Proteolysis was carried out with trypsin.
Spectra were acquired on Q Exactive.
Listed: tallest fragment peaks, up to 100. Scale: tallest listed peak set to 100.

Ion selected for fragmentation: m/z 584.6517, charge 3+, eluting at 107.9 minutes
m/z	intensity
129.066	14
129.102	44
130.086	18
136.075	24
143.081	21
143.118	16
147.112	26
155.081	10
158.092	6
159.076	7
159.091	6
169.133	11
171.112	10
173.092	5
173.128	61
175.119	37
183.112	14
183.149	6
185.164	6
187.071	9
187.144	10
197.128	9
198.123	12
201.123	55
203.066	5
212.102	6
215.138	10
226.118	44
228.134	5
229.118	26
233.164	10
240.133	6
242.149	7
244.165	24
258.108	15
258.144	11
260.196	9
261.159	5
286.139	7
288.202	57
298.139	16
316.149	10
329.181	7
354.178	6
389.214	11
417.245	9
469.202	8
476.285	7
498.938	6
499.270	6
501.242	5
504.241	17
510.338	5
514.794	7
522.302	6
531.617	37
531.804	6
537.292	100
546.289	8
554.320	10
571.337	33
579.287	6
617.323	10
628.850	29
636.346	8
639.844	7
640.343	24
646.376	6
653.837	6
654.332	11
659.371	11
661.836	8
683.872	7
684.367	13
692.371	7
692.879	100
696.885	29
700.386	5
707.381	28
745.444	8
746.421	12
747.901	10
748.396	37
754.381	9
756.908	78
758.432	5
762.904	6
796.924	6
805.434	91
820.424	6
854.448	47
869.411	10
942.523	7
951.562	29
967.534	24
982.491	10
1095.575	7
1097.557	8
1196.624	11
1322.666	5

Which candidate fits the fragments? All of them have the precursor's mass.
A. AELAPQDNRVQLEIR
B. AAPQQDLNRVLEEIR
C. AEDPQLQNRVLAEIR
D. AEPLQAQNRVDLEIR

Candidate B: AAPQQDLNRVLEEIR. Matching the b and y ions to the spectrum gives 4 for A, 14 for B, 3 for C and 4 for D.

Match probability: 99%
Peak identities: 692.88 y11(2+), 537.29 y13(3+), 805.43 y13(2+), 756.91 y12(2+), 288.20 y2, 175.12 y1, 748.40 y12-NH3(2+), 571.34 y9(2+), 628.85 y10(2+), 143.08 b2, 684.37 y11-NH3(2+), 659.37 y5, 747.90 y12-H2O(2+), 417.25 y3, 546.29 y4, 469.20 PQQD internal, 683.87 y11-H2O(2+), 514.79 y8(2+), 240.13 b3, 354.18 PQQ internal, 158.09 y1-NH3, 796.92 y13-NH3(2+), 758.43 y6